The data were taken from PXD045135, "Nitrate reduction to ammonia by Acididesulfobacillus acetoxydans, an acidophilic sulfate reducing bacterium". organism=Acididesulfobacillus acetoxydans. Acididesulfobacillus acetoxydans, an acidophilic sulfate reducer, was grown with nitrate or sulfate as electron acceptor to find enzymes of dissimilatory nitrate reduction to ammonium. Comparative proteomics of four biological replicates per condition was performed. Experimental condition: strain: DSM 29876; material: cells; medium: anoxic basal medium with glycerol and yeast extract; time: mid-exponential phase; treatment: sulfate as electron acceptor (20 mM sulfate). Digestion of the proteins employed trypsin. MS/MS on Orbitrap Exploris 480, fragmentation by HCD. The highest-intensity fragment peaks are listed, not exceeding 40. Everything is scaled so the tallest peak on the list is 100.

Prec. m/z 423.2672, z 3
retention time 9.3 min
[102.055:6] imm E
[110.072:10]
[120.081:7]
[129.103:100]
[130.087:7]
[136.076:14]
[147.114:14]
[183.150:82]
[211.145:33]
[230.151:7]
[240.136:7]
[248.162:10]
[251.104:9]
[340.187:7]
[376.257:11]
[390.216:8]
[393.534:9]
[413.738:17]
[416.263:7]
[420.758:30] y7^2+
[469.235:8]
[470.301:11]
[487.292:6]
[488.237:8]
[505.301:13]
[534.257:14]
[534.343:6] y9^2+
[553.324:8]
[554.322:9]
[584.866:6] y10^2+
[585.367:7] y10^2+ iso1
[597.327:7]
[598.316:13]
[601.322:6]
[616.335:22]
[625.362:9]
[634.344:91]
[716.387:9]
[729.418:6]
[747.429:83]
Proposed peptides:
* VTKVPVAEIRR (fairly high)
Modifications: none; Theoretical neutral mass: 1266.7772 Da; Matched intensity: 8%; Backbone bonds with an ion: 3 of 10; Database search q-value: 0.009; Neutral mass: 1266.780 Da